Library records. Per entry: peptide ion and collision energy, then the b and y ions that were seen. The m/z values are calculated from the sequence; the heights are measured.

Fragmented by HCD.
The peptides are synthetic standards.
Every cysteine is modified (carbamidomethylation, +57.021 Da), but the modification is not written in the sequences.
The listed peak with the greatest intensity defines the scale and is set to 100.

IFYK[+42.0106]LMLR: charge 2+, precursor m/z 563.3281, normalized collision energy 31
175.119 7 y1
261.160 20 b2
288.203 7 y2
351.720 3 y5^2
419.243 12 y3
424.223 1 b3
433.252 15 y6^2
506.786 8 y7^2
532.328 32 y4
594.329 3 b4
702.433 36 y5
865.496 100 y6
1012.565 30 y7

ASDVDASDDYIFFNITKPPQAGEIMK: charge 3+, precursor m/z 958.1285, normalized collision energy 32
147.113 4 y1
159.076 9 b2
274.103 50 b3
278.153 9 y2
373.172 7 b4
391.237 5 y3
485.755 4 y9^2
488.199 9 b5
559.236 2 b6
577.301 6 y5
648.339 4 y6
713.890 2 y13^2
776.397 2 y7
787.424 4 y14^2
860.958 8 y15^2
873.450 8 y8
917.500 4 y16^2
970.503 100 y9
999.032 4 y17^2
1056.545 2 y18^2
1098.598 11 y10
1114.059 3 y19^2
1157.575 7 y20^2
1193.093 6 y21^2
1199.645 19 y11
1250.607 9 y22^2
1312.729 6 y12
1426.772 9 y13
1573.841 8 y14
1720.909 7 y15
1833.993 1 y16

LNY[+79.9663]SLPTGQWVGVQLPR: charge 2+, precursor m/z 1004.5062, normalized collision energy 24
175.119 2 y1
228.134 3 b2
272.172 21 y2
385.256 11 y3
471.164 10 b3
513.314 13 y4
558.196 9 b4
669.404 30 y6
671.280 32 b5
725.912 2 y13^2
768.473 12 y7
869.380 3 b7
890.943 3 y15^2
954.552 12 y8
1139.632 9 y10
1337.732 100 y12
1339.608 11 b11
1450.817 3 y13
1495.698 3 b13
1537.849 3 y14

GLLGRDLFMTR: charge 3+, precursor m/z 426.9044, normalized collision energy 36
171.113 18 b2
175.119 43 y1
276.167 17 y2
407.207 30 y3
498.258 54 y8^2
554.276 27 y4
554.800 100 y9^2
612.346 12 b6
667.360 22 y5
725.430 5 b7
782.387 23 y6

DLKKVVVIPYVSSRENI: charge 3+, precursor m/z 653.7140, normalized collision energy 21
132.102 2 y1
229.118 5 b2
246.145 1 y2
391.760 1 b7^2
402.714 3 y7^2
448.302 30 b8^2
496.829 8 b9^2
531.289 2 y4
532.772 100 y9^2
578.360 15 b10^2
589.314 7 y10^2
618.321 5 y5
627.895 20 b11^2
671.411 4 b12^2
683.445 2 b6
705.353 23 y6
714.927 1 b13^2
782.513 6 b7
804.421 12 y7
857.499 2 b15^2
866.012 2 y15^2
895.598 40 b8
914.520 3 b16^2
967.484 7 y8
1064.537 29 y9

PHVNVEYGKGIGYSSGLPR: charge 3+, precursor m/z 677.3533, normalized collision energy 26
175.119 2 y1
235.119 91 b2
272.172 14 y2
334.187 14 b3
385.256 2 y3
442.277 6 y4
448.230 8 b4
475.259 1 y9^2
503.769 2 y10^2
512.764 8 b9^2
529.309 10 y5
541.275 23 b10^2
547.299 13 b5
567.817 10 y11^2
596.328 10 y12^2
597.817 25 b11^2
616.341 28 y6
626.328 4 b12^2
676.341 19 b6
677.859 62 y13^2
707.859 8 b13^2
742.381 22 y14^2
751.375 4 b14^2
779.405 17 y7
791.915 13 y15^2
794.891 1 b15^2
823.402 2 b16^2
836.426 75 y8
839.405 12 b7
848.936 59 y16^2
879.944 3 b17^2
896.426 13 b8
898.471 100 y17^2
949.510 12 y9
967.000 11 y18^2
1006.532 42 y10
1024.521 4 b9
1081.542 2 b10
1134.627 2 y11
1191.648 5 y12
1354.711 2 y13
1483.754 2 y14

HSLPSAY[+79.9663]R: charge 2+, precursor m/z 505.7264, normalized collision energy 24
175.119 3 y1
225.098 52 b2
337.139 5 y5^2
338.182 31 b3
576.218 5 y4
673.271 100 y5
786.355 42 y6
836.334 1 b7
873.387 46 y7

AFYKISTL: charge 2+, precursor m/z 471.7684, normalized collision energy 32
132.102 45 y1
219.113 40 b2
233.150 27 y2
320.182 5 y3
362.716 3 y6^2
382.176 6 b3
433.266 7 y4
436.250 3 y7^2
510.271 5 b4
561.361 49 y5
623.355 12 b5
710.387 9 b6
724.424 100 y6
811.435 5 b7
871.492 6 y7

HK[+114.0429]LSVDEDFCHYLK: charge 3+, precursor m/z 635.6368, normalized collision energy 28
147.113 100 y1
260.197 42 y2
380.204 44 b2
397.711 18 b6^2
423.260 27 y3
434.213 59 y6^2
462.233 13 b7^2
491.726 38 y7^2
493.288 23 b3
519.746 34 b8^2
556.247 31 y8^2
560.319 36 y4
580.320 21 b4
593.280 19 b9^2
613.761 26 y9^2
679.389 24 b5
720.350 56 y5
741.825 46 b11^2
794.416 60 b6
823.357 43 b12^2
867.418 43 y6
879.899 58 b13^2
884.422 22 y13^2
982.445 34 y7
1038.485 54 b8
1111.488 27 y8
1226.515 25 y9
1345.584 20 b10